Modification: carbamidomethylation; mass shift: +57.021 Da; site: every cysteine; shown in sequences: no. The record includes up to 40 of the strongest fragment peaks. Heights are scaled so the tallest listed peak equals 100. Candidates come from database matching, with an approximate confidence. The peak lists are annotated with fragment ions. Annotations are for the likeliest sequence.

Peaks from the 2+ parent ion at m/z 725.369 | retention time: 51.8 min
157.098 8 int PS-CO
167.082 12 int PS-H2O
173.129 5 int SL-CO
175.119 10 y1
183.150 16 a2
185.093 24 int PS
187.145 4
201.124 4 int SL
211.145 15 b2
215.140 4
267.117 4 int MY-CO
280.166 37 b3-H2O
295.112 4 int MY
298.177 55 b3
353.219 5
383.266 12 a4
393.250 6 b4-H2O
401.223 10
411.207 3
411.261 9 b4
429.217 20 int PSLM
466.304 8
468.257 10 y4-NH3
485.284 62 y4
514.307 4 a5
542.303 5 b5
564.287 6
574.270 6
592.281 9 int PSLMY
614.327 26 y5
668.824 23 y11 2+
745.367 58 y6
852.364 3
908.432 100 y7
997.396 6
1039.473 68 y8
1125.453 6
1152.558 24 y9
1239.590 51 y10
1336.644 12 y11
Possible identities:
1. IPSLMYMEPNVR | 99%
Theoretical neutral mass: 1448.7156 Da
Source protein: Hydroperoxide isomerase ALOXE3 (ALOXE3, Q9BYJ1)
Position in protein: 200-211
Order not fixed by the main ion series: P9-V11

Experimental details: The biological material was derived from Homo sapiens. Ion dissociation was performed by HCD.